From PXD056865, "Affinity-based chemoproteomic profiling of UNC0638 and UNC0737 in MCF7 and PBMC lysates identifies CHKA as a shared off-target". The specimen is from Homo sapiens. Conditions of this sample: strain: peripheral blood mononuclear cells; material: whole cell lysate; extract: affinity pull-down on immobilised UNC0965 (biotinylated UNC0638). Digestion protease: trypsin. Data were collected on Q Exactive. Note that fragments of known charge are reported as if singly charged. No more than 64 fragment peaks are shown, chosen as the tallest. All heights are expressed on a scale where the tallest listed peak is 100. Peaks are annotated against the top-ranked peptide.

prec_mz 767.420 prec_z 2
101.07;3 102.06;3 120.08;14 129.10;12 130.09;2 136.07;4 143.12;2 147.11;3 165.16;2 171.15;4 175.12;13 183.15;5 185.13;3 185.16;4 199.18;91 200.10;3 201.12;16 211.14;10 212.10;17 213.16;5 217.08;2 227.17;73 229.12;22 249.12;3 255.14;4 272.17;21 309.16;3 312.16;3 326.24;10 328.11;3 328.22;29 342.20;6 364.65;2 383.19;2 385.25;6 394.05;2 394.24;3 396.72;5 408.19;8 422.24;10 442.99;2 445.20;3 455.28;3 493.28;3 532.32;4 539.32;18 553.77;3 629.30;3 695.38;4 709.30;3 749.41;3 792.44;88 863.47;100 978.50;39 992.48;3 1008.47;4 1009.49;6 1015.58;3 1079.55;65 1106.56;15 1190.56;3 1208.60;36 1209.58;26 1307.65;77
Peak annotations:
| m/z | ion |
|---|---|
| 863.47 | y7 |
| 199.18 | a2 |
| 792.44 | y6 |
| 1307.65 | y11 |
| 227.17 | b2 |
| 1079.55 | y9 |
| 978.50 | y8 |
| 1208.60 | y10 |
| 229.12 | VE internal |
| 272.17 | y2 |
| 201.12 | VE-CO internal |
| 120.08 | F immonium |
| 175.12 | y1 |
| 211.14 | LP internal |
| 326.24 | b3 |
| 408.19 | PYF internal |
| 342.20 | IVE internal |
| 385.25 | y3 |
| 213.16 | IV internal |
| 396.72 | y6++ |
| 183.15 | LP-CO internal |
| 695.38 | y5 |
| 136.07 | Y immonium |
| 185.16 | IV-CO internal |
| 532.32 | y4 |
| 255.14 | y2-NH3 |
| 455.28 | b4 |
| 102.06 | E immonium |
| 217.08 | TD internal |
Best hit: IIVETDAPYFLPR
Assignment confidence: firm
Alternatives: none in contention
PTMs: none; Molecular formula: C73H112N16O20; Explained intensity: 78%; Bond coverage: 11 of 12; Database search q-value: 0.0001; Neutral mass: 1532.825 Da